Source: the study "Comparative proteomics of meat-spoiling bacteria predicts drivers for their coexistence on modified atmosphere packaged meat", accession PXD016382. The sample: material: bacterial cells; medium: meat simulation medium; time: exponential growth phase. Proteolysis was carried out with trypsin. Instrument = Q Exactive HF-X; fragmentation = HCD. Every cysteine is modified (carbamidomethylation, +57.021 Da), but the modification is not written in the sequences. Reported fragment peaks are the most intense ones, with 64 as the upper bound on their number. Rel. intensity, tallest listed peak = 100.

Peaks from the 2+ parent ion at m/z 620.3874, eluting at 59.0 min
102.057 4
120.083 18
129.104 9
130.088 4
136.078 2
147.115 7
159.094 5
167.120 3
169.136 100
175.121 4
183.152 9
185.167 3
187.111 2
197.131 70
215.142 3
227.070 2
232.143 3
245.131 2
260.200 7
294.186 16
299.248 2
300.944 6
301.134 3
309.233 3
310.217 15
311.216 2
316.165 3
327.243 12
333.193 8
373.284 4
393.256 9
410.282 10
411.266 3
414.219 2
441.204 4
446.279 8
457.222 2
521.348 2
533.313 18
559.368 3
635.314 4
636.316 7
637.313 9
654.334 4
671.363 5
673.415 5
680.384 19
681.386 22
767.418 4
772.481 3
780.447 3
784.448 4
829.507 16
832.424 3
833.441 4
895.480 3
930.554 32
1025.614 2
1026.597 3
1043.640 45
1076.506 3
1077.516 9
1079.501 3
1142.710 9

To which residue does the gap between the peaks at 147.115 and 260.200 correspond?
Observed 113.085, residue mass 113.084, matched to leucine or isoleucine (L/I).

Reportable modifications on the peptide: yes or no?
The answer is no.

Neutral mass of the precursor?
By the relation M = (m/z − 1.00728) × 2, M is 1238.760 Da.

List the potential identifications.
PVLTGVNWILK
Probability: 99%
Lower-ranked matches: none in contention

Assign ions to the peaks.
169.136 = a2, 197.131 = b2, 1043.640 = y9, 930.554 = y8, 829.507 = y7, 310.217 = b3, 393.256 = b4-H2O, 1142.710 = y10, 129.104 = y1-H2O, 147.115 = y1, 260.200 = y2, 673.415 = y5, 159.094 = imm(W), 373.284 = y3, 130.088 = y1-NH3, 411.266 = b4, 559.368 = y4, 301.134 = int NW, 215.142 = int LT, 772.481 = y6, 414.219 = int NWI

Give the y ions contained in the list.
y1, y2, y3, y4, y5, y6, y7, y8, y9 and y10.

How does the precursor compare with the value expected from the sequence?
The error is +17.4 ppm, given a calculated m/z of 620.3766.